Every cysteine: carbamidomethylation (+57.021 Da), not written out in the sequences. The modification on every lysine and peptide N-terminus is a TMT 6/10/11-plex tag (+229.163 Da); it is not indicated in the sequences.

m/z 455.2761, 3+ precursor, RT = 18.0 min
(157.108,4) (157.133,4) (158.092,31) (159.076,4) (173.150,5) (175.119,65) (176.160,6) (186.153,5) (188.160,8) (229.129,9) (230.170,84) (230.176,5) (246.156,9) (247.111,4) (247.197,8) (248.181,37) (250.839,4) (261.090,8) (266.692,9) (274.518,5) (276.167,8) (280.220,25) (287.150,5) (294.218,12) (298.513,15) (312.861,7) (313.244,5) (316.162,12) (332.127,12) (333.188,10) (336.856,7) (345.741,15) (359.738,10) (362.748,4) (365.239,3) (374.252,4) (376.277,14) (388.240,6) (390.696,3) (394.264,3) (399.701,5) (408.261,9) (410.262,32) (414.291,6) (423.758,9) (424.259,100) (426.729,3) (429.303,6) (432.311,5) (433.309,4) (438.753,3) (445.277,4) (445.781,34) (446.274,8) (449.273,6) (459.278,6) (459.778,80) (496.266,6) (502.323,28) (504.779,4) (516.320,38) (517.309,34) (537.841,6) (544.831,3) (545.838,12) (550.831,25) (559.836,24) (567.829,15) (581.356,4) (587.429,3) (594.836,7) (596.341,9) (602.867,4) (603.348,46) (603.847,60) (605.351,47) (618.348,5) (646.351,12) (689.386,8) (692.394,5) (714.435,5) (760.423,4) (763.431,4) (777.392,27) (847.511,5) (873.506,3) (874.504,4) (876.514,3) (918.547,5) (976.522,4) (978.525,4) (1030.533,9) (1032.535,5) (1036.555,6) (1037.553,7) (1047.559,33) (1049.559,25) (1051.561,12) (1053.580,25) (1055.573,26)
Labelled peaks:
y1-H2O	157.108
y1-NH3	158.092
y1	175.119
y2-NH3	229.129
intact tag	230.170
y2	246.156
b1++	294.218
y3-NH3	316.162
internal MEA	332.127
y3	333.188
b2++	359.738
b3++	424.259
y4	446.274
prec-H2O+++	449.273
b4++	459.778
b5++	516.320
y5	517.309
b6-H2O++	550.831
b6++	559.836
b1	587.429
y6	646.351
y7	777.392
b3	847.511
b4	918.547
Sequence: KMEALSAR - high
Mods: only the fixed ones
Calculated mass: 1362.8059 Da
Precursor mass error: +0.4 ppm
Intensity explained: 44%
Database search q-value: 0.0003
Measured neutral mass: 1362.806 Da

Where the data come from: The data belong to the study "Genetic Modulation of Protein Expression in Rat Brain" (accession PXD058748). This one is from Rattus norvegicus. Recorded for this sample: material: whole brain. Digested with trypsin. Fragmentation by HCD; spectra measured on Orbitrap Fusion.